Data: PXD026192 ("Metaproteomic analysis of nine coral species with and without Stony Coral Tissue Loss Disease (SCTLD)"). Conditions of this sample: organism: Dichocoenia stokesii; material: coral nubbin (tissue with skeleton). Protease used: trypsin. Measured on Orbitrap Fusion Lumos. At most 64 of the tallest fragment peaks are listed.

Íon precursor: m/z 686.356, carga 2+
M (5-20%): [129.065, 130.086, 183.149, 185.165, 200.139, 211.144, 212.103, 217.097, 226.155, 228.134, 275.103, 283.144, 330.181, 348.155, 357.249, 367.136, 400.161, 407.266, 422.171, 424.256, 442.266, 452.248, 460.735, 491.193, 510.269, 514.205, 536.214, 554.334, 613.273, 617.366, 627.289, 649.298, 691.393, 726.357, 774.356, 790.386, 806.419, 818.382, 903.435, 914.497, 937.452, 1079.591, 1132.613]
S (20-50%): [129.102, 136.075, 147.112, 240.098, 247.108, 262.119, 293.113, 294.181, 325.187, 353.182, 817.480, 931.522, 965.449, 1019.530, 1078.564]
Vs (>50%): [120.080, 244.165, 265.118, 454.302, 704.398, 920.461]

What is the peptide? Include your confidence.
[Gln->pyro-Glu]-QQLVNDHFLFK [0.99]

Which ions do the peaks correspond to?
Imm-F at 120.080, y(1)-H2O at 129.102, y(1)-NH3 at 130.086, y(1) at 147.112, a(2) at 212.103, b(2) at 240.098, y(2) at 294.181, a(3) at 325.187, b(3) at 353.182, internal-NDH at 367.136, internal-DHF at 400.161, y(3) at 407.266, a(4) at 424.256, b(4) at 452.248, y(7)++ at 460.735, y(8)++ at 510.269, internal-NDHF at 514.205, y(4) at 554.334, y(5) at 691.393, a(7) at 790.386, y(6) at 806.419, b(7) at 818.382, y(7)-NH3 at 903.435, y(7) at 920.461, a(8) at 937.452, b(8) at 965.449, y(8) at 1019.530, y(9) at 1132.613

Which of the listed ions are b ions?
b2, b3, b4, b7 and b8.

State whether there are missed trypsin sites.
The peptide contains none.